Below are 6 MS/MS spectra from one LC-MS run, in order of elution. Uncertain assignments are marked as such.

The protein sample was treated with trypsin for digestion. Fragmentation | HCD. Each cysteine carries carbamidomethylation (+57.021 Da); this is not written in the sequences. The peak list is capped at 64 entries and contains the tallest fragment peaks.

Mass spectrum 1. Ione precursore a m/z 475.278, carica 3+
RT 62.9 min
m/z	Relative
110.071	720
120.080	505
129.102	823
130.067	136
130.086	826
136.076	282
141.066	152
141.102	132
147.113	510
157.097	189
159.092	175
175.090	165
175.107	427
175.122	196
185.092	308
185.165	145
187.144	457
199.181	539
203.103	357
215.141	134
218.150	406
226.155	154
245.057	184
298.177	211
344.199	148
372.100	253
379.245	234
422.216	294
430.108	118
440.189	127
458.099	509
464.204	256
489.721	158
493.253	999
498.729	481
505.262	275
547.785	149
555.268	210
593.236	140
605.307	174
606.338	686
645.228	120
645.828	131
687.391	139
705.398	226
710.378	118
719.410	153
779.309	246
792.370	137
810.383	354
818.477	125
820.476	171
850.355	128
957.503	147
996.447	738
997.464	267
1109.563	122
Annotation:
Imm-H	110.071
Imm-W	159.092
y1	175.122
b6-H2O++	344.199
b3	379.245
y3	422.216
y4	493.253
y5	606.338
b6-H2O	687.391
b6	705.398
y6	719.410
b7	818.477
y7	820.476
Ranking:
* KIHPQTIIAGW(kyn)R [85%]

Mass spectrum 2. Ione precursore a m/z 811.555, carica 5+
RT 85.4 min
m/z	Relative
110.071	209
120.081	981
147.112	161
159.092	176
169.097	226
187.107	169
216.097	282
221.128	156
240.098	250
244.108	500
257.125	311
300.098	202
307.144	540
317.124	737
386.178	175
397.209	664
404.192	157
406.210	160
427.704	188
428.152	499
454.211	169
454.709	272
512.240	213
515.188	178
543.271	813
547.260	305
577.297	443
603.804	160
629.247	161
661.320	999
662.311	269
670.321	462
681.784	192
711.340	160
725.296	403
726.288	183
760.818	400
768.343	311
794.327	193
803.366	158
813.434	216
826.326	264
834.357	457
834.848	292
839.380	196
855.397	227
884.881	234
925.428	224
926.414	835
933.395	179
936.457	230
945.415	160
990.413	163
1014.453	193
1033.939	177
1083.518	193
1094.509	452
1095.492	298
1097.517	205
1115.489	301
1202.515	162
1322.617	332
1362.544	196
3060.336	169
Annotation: no ion series assigned
Ranking: not identified

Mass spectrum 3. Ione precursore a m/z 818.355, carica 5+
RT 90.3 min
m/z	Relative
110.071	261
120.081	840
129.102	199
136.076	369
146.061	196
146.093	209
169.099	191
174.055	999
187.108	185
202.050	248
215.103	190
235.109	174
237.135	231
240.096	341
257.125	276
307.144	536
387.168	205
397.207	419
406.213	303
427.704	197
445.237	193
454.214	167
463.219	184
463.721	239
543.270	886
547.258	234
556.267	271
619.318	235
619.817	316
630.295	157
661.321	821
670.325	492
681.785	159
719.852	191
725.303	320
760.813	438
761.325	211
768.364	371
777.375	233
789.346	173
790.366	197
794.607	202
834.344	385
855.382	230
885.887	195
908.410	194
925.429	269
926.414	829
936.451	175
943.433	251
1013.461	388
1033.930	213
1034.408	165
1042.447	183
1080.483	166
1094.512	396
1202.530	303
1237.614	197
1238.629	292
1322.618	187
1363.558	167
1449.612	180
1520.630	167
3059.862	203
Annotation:
Imm-H	110.071
Imm-F	120.081
b2-NH3	240.096
b2	257.125
b3-NH3	387.168
internal-PALD	397.207
b7-H2O++	427.704
b8-H2O++	463.219
b8-H2O++ iso1	463.721
b10-H2O++	547.258
b10++	556.267
b5-H2O	630.295
b12-H2O++	661.321
b12++	670.325
b13++	719.852
b14-H2O++	768.364
b14++	777.375
b7-NH3	855.382
b8-H2O	925.429
b8-NH3	926.414
b8	943.433
y8-CH4SO	1042.447
b10-NH3	1094.512
b12-NH3	1322.618
Ranking:
* QQFPFHSAPALDVDWQNNMTFASCSTDM(ox)CIHVCR at M+1 [40%]
* QQFPFHSAPALDVDWQNNM(ox)TFASCSTDMCIHVCR at M+1 [15%]

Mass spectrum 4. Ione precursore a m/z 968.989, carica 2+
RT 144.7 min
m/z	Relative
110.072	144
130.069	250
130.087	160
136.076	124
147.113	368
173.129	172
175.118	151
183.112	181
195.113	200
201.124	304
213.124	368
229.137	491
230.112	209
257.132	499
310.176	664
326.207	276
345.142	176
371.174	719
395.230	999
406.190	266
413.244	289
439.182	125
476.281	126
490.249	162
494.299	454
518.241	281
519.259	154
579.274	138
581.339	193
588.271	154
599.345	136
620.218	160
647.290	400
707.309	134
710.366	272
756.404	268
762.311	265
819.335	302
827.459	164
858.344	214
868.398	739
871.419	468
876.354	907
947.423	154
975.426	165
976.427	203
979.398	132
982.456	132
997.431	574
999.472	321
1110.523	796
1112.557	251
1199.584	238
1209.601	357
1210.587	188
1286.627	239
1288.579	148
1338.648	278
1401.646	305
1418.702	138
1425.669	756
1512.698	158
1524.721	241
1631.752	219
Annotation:
Imm-Y	136.076
internal-LS-CO	173.129
y1	175.118
internal-LS-H2O	183.112
b2-H2O	195.113
internal-LS	201.124
b2	213.124
b3	326.207
b4-H2O	395.230
y3	406.190
b4	413.244
b5-H2O	494.299
b6-H2O	581.339
b6	599.345
b7-H2O	710.366
b8	827.459
y7	868.398
y8	997.431
y9	1110.523
y10	1209.601
y11	1338.648
b13	1418.702
y12	1425.669
y13	1524.721
Ranking:
* (ac)-IGLSVSEVIEGYEIACR [80%]

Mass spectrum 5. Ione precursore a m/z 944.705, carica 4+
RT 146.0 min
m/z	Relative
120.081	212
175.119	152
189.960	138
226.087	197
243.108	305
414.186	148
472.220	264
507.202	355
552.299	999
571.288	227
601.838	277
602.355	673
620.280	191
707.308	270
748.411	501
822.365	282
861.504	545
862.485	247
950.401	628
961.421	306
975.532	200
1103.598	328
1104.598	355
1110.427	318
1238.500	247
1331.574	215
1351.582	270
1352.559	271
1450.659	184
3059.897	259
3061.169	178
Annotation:
Imm-F	120.081
y1	175.119
internal-NQ	243.108
internal-PTCI	472.220
y4	507.202
b4	552.299
internal-PTCIV	571.288
b10++	601.838
y5	620.280
y6	707.308
b6	748.411
b7	861.504
y9	950.401
y17++	961.421
b8	975.532
b9	1103.598
b9 iso1	1104.598
y10	1110.427
y11	1238.500
y12	1351.582
y13	1450.659
Ranking:
* (+26)-HLFQPVINQVVDFYQPTCIVLQCGADSLGCDR [90%]

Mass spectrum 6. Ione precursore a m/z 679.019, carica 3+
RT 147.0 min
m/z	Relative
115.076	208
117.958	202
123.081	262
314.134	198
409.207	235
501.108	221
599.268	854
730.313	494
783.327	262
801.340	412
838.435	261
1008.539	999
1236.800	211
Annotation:
b3	314.134
b4-H2O	409.207
b6	599.268
b7	730.313
b8-H2O	783.327
b8	801.340
y7	838.435
y9	1008.539
Ranking:
* (+26)-EGTIGDMAILGITESFQVK [40%]